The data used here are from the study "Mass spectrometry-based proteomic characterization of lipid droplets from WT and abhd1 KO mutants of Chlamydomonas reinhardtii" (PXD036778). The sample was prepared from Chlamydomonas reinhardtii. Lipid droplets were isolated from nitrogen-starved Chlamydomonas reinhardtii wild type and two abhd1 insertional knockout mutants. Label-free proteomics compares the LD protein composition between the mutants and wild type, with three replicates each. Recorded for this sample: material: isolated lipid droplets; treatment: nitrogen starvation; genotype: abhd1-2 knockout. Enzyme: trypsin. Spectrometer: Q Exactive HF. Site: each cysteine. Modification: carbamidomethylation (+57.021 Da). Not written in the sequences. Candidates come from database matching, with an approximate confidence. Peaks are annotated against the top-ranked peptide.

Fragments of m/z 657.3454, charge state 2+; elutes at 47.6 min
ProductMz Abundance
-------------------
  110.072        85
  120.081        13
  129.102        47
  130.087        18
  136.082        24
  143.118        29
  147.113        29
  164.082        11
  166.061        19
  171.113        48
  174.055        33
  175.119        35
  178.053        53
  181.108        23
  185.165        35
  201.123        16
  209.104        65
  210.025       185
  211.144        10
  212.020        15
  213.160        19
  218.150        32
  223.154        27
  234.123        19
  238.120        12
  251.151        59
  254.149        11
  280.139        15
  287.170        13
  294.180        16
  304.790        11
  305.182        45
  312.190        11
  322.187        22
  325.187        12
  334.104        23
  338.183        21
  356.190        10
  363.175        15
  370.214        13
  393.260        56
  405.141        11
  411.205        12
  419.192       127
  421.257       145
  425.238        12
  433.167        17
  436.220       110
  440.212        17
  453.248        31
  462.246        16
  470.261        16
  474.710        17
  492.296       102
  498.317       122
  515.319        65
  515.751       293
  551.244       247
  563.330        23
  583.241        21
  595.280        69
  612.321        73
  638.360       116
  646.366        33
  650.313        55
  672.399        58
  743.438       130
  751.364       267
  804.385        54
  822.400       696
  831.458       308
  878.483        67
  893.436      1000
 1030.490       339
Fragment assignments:
y1	147.113
y2	218.150
y3	436.220
y4	551.244
y5	650.313
y6	751.364
y7	822.400
y8	893.436
y9	1030.490
y9++	515.751
b2	171.113
b4	421.257
b5	492.296
b6	563.330
b9	878.483
y1-H2O	129.102
y1-NH3	130.087
y2-NH3	201.123
y3-NH3	419.192
y7-H2O	804.385
b7-H2O	646.366
a2	143.118
a4	393.260
internal HA-CO	181.108
internal VI-CO	185.165
internal HA	209.104
internal VI	213.160
internal IH-CO	223.154
internal IH	251.151
internal HAA	280.139
internal IHA	322.187
internal DW(diox)	334.104
internal DW(diox)A	405.141
Imm-H	110.072
Top hit: AVIHAATVDW(diox)AK
Match probability: 0.90
Other possibilities: none close
Formula: C59H92N16O18
Monoisotopic mass: 1312.6775 Da
Explained intensity: 71%
Bond coverage: 10 of 11
Source protein: Uncharacterized protein (CHLRE_16g685400v5, A8ISA5)
Residues: 233-244
Order not fixed by the main ion series: A1-V2